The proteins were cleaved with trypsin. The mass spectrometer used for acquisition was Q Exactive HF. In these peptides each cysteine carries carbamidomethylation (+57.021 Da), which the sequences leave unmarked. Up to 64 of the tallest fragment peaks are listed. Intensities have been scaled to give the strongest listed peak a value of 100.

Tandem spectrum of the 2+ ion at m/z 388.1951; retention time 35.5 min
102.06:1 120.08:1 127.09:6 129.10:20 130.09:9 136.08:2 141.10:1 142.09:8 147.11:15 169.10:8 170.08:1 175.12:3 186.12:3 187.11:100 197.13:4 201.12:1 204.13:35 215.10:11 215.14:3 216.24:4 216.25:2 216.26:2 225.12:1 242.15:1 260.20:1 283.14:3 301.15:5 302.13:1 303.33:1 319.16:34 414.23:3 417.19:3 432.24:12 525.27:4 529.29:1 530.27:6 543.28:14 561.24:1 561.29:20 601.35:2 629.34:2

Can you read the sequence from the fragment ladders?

The precursor at m/z 388.1951, charge 2+, has a neutral mass of 774.376 Da.

y series, reading in from the C-terminus, initial value water plus a proton (19.018):
y1 147.11: +128.09 = K
y2 204.13: +57.02 = G
y3 319.16: +115.03 = possibly D
y4 432.24: +113.08 = L/I
y5 561.29: +129.05 = E
From the final y ion to the full peptide (MH+): 214.09 = a gap, perhaps D + V

From these steps alone: [gap 214.09]EL[gap 115.03]GK. Leu and Ile weigh the same, so both are written L.

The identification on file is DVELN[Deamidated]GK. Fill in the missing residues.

214.09 = DV (calculated 214.095)
115.03 = N[Deamidated] (calculated 115.027)
The peptide's calculated mass is 774.376 Da.

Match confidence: 99%
Peak annotations: y1+ (147.11) | y2+ (204.13) | y3+ (319.16) | y4+ (432.24) | y5+ (561.29) | b2+ (215.10) | y1-H2O+ (129.10) | y1-NH3+ (130.09) | y2-H2O+ (186.12) | y3-H2O+ (301.15) | y3-NH3+ (302.13) | y4-H2O+ (414.23) | y5-H2O+ (543.28) | a2+ (187.11) | imm. E (102.06)